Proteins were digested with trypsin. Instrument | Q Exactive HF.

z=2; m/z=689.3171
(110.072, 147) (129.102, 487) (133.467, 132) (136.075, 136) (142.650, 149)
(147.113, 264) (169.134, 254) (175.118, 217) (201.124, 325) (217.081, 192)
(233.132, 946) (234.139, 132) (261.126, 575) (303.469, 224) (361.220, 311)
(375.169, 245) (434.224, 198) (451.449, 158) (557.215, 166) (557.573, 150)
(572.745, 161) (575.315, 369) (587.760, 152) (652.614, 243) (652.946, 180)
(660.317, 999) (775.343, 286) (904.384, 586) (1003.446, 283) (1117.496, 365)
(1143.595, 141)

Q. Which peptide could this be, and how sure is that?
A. M(ox)LNVEDPETGEK
Match probability: 99%

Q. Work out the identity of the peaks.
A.
660.317  y6
233.132  a2
904.384  y8
261.126  b2
129.102  y1-H2O
1117.496  y10
775.343  y7
1003.446  y9
147.113  y1
375.169  b3
434.224  y4